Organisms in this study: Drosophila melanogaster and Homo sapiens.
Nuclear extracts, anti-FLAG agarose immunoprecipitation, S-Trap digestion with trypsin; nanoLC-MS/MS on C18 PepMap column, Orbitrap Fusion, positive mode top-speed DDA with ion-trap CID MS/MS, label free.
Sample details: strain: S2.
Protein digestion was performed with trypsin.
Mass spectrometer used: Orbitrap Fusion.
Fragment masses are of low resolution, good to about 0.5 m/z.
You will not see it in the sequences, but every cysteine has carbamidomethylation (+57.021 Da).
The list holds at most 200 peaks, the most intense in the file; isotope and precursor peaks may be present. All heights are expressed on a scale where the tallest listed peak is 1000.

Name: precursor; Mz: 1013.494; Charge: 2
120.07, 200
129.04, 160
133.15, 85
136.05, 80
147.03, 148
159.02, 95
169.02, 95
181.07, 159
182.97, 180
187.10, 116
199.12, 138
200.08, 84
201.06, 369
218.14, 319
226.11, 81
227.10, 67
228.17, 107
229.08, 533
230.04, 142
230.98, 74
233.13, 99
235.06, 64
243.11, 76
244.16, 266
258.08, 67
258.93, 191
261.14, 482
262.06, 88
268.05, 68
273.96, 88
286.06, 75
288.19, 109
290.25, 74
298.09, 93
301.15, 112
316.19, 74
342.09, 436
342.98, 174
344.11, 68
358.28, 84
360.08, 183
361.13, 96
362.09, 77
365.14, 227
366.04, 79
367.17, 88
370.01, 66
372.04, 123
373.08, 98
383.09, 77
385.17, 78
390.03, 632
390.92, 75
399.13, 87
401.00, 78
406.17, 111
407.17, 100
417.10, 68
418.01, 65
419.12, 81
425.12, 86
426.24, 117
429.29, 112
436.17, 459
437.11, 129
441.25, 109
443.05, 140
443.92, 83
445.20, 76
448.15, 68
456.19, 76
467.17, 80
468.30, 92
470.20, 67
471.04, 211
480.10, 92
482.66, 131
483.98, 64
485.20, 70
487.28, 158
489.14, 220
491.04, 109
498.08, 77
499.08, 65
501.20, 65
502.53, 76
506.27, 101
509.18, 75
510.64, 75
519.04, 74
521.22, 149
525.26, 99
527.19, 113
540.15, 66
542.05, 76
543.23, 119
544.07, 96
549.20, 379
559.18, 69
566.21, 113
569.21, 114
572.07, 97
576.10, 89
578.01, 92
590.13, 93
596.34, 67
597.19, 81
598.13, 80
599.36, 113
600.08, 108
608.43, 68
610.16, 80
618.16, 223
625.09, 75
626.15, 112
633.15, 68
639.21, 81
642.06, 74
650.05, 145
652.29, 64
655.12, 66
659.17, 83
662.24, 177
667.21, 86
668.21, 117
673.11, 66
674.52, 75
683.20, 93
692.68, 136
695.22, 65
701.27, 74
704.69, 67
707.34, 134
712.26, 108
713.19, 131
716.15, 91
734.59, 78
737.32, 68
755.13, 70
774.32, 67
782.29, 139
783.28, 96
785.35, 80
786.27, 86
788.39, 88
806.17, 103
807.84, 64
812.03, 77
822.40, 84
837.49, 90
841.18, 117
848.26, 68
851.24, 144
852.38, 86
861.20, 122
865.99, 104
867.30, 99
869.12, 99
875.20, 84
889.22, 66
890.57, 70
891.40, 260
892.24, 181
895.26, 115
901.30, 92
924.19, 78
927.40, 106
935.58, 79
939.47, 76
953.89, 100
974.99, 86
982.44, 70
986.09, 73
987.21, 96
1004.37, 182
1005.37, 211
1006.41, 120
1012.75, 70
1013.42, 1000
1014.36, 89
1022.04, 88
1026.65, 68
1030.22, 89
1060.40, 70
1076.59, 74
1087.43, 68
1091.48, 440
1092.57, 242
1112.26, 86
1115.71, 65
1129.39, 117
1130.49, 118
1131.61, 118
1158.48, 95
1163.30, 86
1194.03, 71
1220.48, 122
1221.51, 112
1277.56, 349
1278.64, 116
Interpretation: EVMEEMGESLTQIIAFAK, secure
Mods: none
Elemental formula: C88H144N20O30S2
Calculated mass: 2024.9799 Da
Share of listed intensity explained: 26%
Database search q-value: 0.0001
Order taken from the database: E1-V2, S9-L10, T11-I13
Ion assignments: imm. F (120.07), y1-H2O (129.04), y1 (147.03), a2 (201.06), y2 (218.14), b2 (229.08), b3-H2O (342.09), b3 (360.08), y3 (365.14), y3 M+1 (366.04), y4 (436.17), y4 M+1 (437.11), b4-H2O (471.04), b4 (489.14), y5 (549.20), a5 (590.13), b5 (618.16), b7 (806.17), y8 (891.40), y8 M+1 (892.24), precursor-NH3(2+) (1005.37), y10 (1091.48), y10 M+1 (1092.57), y12 (1277.56), y12 M+1 (1278.64)